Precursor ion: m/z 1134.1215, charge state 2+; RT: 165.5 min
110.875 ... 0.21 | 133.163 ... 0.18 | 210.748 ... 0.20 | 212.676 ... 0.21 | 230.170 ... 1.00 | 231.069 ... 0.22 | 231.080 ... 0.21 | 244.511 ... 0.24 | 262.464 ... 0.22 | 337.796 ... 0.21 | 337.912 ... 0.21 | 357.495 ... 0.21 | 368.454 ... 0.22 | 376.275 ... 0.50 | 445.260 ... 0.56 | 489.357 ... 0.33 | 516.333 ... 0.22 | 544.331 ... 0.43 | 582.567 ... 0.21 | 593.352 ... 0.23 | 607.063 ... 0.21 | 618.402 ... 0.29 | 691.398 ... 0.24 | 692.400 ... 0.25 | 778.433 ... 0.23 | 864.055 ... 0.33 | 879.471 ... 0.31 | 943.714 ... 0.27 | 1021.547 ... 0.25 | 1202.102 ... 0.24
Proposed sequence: (+229.16)-SQVFSTAADGQTQVEIK(+229.16) - 99%
Modifications: a TMT 6/10/11-plex tag on the N-terminus and a TMT 6/10/11-plex tag on K17 | Precursor mass error: +3.3 ppm | Intensity explained: 50% | Cleavages seen: 9 of 16 | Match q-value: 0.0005 | Species: Oryctolagus cuniculus
Identified fragments: 230.170 (tag ion), 376.275 (y1), 445.260 (b2), 489.357 (y2), 516.333 (a3), 544.331 (b3), 618.402 (y3), 691.398 (b4), 778.433 (b5), 879.471 (b6), 1021.547 (b8)

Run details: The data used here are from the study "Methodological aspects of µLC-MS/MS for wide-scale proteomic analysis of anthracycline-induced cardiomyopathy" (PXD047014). The sample material stems from Oryctolagus cuniculus. Sample conditions: strain: New Zealand White; material: left ventricular myocardium; tmt channels: daunorubicin-treated and saline control, 3 animals each. Digestion protease: trypsin. Fragmentation by HCD; spectra measured on Q Exactive.